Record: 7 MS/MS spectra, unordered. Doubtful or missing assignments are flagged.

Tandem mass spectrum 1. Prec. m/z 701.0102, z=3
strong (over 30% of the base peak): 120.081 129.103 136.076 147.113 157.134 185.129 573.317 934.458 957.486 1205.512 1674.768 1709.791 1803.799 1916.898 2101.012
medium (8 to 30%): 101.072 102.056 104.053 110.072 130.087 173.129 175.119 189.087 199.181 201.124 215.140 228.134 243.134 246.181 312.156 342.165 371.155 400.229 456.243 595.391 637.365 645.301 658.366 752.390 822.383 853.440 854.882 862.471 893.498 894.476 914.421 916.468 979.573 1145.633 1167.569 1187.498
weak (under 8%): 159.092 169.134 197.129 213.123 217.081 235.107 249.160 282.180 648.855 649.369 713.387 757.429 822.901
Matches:
#1 AILELQLDPEEAYQGFVK with a calcium ion in place of two protons (+37.947 Da); the site is not settled	uncertain, 40%
#2 another sequence or form	uncertain, 60%
Interpreted peaks:
* 101.072 = immonium Q
* 102.056 = immonium E
* 120.081 = immonium F
* 129.103 = y(1)-H2O
* 130.087 = y(1)-NH3
* 136.076 = immonium Y
* 147.113 = y(1)
* 157.134 = a(2)
* 185.129 = b(2)
* 197.129 = y(3)²⁺
* 215.140 = int LE-CO
* 235.107 = int AY
* 243.134 = int LE
* 246.181 = y(2)
* 934.458 = b(8)
* 1167.569 = y(10)
* 1674.768 = y(14)
* 1803.799 = y(15)
* 1916.898 = y(16)
* 2101.012 = parent

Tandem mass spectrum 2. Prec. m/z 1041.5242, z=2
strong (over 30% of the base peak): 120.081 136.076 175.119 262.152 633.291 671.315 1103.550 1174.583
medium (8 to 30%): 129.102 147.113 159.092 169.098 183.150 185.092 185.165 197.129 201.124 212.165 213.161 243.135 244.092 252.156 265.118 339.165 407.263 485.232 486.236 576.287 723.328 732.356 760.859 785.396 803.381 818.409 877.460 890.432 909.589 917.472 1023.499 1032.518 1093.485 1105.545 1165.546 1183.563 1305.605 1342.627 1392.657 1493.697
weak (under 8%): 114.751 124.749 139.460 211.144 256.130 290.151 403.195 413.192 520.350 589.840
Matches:
#1 ALPSFATSMAADVLEC(+57.02)AVAR picked at isotope +2	probable, 90%
Modified residues: carbamidomethylation on C16; Calculated mass: 2079.0129 Da; Backbone bonds with an ion: 10 of 19; Protein match: Thymine dioxygenase JBP1 (JBP1, P86938); Protein positions: 95-114; Protein's organism: Trypanosoma brucei
Interpreted peaks:
* 120.081 = immonium F
* 175.119 = y(1)
* 403.195 = int PSFA
* 576.287 = y(5)
* 818.409 = y(7)
* 917.472 = y(8)
* 1032.518 = y(9)
* 1103.550 = y(10)
* 1174.583 = y(11)
* 1305.605 = y(12)
* 1392.657 = y(13)
* 1493.697 = y(14)

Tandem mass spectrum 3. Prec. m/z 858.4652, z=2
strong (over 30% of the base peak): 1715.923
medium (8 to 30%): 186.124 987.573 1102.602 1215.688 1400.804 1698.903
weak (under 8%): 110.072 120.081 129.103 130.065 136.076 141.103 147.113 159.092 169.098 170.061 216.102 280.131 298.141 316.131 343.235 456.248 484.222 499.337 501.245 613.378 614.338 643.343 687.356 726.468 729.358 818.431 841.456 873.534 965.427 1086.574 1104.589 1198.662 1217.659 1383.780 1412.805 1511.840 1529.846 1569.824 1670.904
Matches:
#1 WEK(+57.02)LDNFINRPVK	probable, 90%
Modified residues: carbamidomethylation on K3; Calculated mass: 1714.9155 Da; Backbone bonds with an ion: 11 of 12; Protein match: Bifunctional ligase/repressor BirA (birA, P06709); Protein positions: 265-277; Protein's organism: Escherichia coli
Interpreted peaks:
* 120.081 = immonium F
* 129.103 = y(1)-H2O
* 147.113 = y(1)
* 159.092 = immonium W
* 316.131 = b(2)
* 343.235 = y(3)
* 484.222 = b(3)-NH3
* 499.337 = y(4)
* 501.245 = b(3)
* 613.378 = y(5)
* 614.338 = b(4)
* 687.356 = b(10)²⁺
* 726.468 = y(6)
* 729.358 = b(5)
* 873.534 = y(7)
* 987.573 = y(8)
* 1102.602 = y(9)
* 1198.662 = y(10)-NH3
* 1215.688 = y(10)
* 1383.780 = y(11)-NH3
* 1400.804 = y(11)
* 1511.840 = y(12)-H2O
* 1529.846 = y(12)
* 1569.824 = b(12)
* 1715.923 = parent

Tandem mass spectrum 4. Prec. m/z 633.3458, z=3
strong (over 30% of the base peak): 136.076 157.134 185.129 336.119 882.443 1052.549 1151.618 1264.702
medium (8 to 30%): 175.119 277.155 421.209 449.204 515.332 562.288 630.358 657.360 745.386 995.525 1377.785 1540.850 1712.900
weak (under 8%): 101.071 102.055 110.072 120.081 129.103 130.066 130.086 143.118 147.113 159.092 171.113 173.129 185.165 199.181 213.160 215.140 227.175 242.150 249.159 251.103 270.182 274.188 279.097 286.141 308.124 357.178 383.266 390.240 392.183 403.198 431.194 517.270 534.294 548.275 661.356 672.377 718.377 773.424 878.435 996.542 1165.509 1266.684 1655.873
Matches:
#1 ALGDYLIVGIHDDQLVR picked at isotope +1	secure, 99%
Modified residues: none; Calculated mass: 1896.0105 Da; Backbone bonds with an ion: 14 of 16; Protein match: Ethanolamine-phosphate cytidylyltransferase (Tb11.01.5730, Q382C3); Protein positions: 239-255; Protein's organism: Trypanosoma brucei
Interpreted peaks:
* 101.071 = immonium Q
* 110.072 = immonium H
* 136.076 = immonium Y
* 143.118 = int LG-CO
* 157.134 = a(2)
* 171.113 = int LG
* 175.119 = y(1)
* 185.129 = b(2)
* 185.165 = int IV-CO
* 199.181 = int LI-CO
* 213.160 = int IV
* 227.175 = int LI
* 242.150 = b(3)
* 249.159 = int YL-CO
* 251.103 = int DY-CO
* 270.182 = int IVG
* 274.188 = y(2)
* 277.155 = int YL
* 279.097 = int DY
* 286.141 = int LGD
* 336.119 = int GDY
* 357.178 = b(4)
* 383.266 = int LIVG
* 390.240 = int YLI
* 392.183 = int DYL
* 449.204 = int LGDY
* 515.332 = y(4)
* 630.358 = y(5)
* 745.386 = y(6)
* 882.443 = y(7)
* 995.525 = y(8)
* 1052.549 = y(9)
* 1151.618 = y(10)
* 1264.702 = y(11)
* 1377.785 = y(12)
* 1540.850 = y(13)
* 1655.873 = y(14)
* 1712.900 = y(15)

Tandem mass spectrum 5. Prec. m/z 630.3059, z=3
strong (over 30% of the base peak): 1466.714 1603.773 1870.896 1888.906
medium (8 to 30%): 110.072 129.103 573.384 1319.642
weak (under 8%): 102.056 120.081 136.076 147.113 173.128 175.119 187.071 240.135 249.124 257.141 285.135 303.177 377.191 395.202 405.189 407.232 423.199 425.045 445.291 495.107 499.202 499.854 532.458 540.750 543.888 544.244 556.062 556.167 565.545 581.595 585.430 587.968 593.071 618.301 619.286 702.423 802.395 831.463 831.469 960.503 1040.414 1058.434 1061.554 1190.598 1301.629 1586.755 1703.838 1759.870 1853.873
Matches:
#1 EGVHFEETEEEKK(+14.02)QR	probable, 85%
#2 another sequence or form	outside chance, 15%
Modified residues: methylation on K13; Calculated mass: 1887.8963 Da; Backbone bonds with an ion: 14 of 14; Protein match: Heat shock protein 83 (HSP83, P12861); Protein positions: 522-536; Protein's organism: Trypanosoma brucei
Interpreted peaks:
* 102.056 = a(1)
* 110.072 = immonium H
* 120.081 = immonium F
* 175.119 = y(1)
* 187.071 = b(2)
* 257.141 = int HF-CO
* 285.135 = int HF
* 303.177 = y(2)
* 395.202 = a(4)
* 405.189 = b(4)-H2O
* 407.232 = y(6)-H2O²⁺
* 423.199 = b(4)
* 445.291 = y(3)
* 573.384 = y(4)
* 702.423 = y(5)
* 802.395 = y(12)²⁺
* 831.469 = y(6)
* 960.503 = y(7)
* 1040.414 = b(9)-H2O
* 1058.434 = b(9)
* 1061.554 = y(8)
* 1190.598 = y(9)
* 1301.629 = y(10)-H2O
* 1319.642 = y(10)
* 1466.714 = y(11)
* 1586.755 = b(13)
* 1603.773 = y(12)
* 1759.870 = y(14)
* 1888.906 = parent

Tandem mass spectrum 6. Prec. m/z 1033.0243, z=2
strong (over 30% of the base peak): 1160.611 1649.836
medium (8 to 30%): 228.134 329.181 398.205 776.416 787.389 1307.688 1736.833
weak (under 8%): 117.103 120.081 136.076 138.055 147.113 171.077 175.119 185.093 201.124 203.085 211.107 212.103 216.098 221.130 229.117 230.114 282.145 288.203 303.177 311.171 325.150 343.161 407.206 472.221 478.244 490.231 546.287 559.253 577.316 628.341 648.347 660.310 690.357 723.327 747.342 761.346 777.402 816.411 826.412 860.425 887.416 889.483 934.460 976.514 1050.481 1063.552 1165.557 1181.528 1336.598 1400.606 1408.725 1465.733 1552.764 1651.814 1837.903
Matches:
#1 VQTSPSGTFPSSLGAAVATMR	favoured, 75%
#2 another sequence or form	outside chance, 25%
Interpreted peaks:
* 120.081 = immonium F
* 175.119 = y(1)
* 185.093 = int SP
* 201.124 = int SL
* 211.107 = b(2)-NH3
* 212.103 = int QT-H2O
* 228.134 = b(2)
* 230.114 = int QT
* 311.171 = b(3)-H2O
* 329.181 = b(3)
* 343.161 = int PSGT
* 398.205 = b(4)-H2O
* 407.206 = y(3)
* 478.244 = y(4)
* 490.231 = int PSGTF
* 577.316 = y(5)
* 648.347 = y(6)
* 776.416 = y(8)
* 816.411 = y(17)-H2O²⁺
* 860.425 = y(18)-NH3²⁺
* 887.416 = b(9)-H2O
* 889.483 = y(9)
* 976.514 = y(10)
* 1063.552 = y(11)
* 1160.611 = y(12)
* 1307.688 = y(13)
* 1408.725 = y(14)
* 1465.733 = y(15)
* 1552.764 = y(16)
* 1649.836 = y(17)
* 1736.833 = y(18)
* 1837.903 = y(19)

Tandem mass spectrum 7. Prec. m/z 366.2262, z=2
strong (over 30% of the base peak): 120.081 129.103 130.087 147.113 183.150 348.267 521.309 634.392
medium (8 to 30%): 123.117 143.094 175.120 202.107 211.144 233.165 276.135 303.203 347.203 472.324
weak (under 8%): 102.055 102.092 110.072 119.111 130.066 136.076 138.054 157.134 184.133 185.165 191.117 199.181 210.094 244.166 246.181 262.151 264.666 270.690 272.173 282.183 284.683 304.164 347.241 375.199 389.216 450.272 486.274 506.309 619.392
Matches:
#1 PIAFGVK	secure, 99%
Modified residues: none; Calculated mass: 730.4378 Da; Backbone bonds with an ion: 6 of 6; Cleavage: one end was not made by the enzyme
Interpreted peaks:
* 120.081 = immonium F
* 129.103 = y(1)-H2O
* 130.087 = y(1)-NH3
* 147.113 = y(1)
* 183.150 = a(2)
* 211.144 = b(2)
* 246.181 = y(2)
* 276.135 = int AFG
* 282.183 = b(3)
* 303.203 = y(3)
* 304.164 = int FGV
* 389.216 = int IAFG
* 450.272 = y(4)
* 486.274 = b(5)
* 521.309 = y(5)
* 634.392 = y(6)

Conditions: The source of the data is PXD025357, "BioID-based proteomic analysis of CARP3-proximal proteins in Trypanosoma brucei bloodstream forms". organism=Trypanosoma brucei. Proteins were digested with trypsin. MS used: Q Exactive. Peaks come from MaxQuant's processed lists, in which most multiply charged fragments are given as 1+.